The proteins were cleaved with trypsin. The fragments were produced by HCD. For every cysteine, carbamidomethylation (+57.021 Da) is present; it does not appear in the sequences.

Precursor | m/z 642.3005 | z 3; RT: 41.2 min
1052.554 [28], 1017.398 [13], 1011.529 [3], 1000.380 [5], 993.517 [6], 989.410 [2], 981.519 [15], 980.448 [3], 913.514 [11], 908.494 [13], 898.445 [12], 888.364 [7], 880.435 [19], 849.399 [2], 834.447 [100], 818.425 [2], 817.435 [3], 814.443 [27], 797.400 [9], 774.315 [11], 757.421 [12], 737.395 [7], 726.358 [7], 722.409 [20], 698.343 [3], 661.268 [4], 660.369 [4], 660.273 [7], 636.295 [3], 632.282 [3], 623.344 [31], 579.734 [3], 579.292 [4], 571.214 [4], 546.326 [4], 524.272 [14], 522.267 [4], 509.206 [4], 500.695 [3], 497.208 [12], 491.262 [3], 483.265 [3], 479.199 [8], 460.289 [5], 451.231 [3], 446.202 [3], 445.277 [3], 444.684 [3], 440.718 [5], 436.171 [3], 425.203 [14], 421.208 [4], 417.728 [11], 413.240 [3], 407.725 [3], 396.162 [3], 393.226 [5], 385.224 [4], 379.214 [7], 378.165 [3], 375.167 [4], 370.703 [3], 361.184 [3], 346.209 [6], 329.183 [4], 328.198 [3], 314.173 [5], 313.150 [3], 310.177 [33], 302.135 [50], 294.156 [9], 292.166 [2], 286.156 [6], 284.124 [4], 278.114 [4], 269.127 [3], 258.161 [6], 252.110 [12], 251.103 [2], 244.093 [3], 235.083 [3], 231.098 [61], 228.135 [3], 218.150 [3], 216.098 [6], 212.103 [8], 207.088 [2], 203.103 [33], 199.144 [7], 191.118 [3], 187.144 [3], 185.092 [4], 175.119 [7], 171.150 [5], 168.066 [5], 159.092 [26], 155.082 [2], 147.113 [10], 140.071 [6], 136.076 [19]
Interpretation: HNSGTYNNEWVVVDYK [99%]
Calculated monoisotopic mass: 1923.8751 Da; Error: +2.4 ppm; Intensity explained: 32%; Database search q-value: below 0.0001; Neutral mass: 1923.880 Da
Fragment ions: 147.113 [y1]; 310.177 [y2]; 425.203 [y3]; 524.272 [y4]; 623.344 [y5]; 722.409 [y6]; 908.494 [y7]; 252.110 [b2]; 396.162 [b4]; 497.208 [b5]; 660.273 [b6]; 774.315 [b7]; 888.364 [b8]; 444.684 [b8++]; 1017.398 [b9]; 509.206 [b9++]; 292.166 [y2-H2O]; 235.083 [b2-NH3]; 479.199 [b5-H2O]; 436.171 [b8-NH3++]; 1000.380 [b9-NH3]; 500.695 [b9-NH3++]; 632.282 [a6]; 989.410 [a9]; 636.295 [parent-H2O+++]; 314.173 [int VVD]; 378.165 [int VDY]; 385.224 [int WVV]; 413.240 [int VVVD]; 136.076 [immonium Y]; 159.092 [immonium W]
Likely co-fragmented peptide: VGHVEGFATIVGPNTVQAK (3+), giving 218.150 [y2]; 294.156 [b3]; 346.209 [y3]; 393.226 [b4]; 445.277 [y4]; 522.267 [b5]; 546.326 [y5]; 579.292 [b6]; 660.369 [y6]; 726.358 [b7]; 757.421 [y7]; 797.400 [b8]; 814.443 [y8]; 898.445 [b9]; 913.514 [y9]; 1011.529 [b10]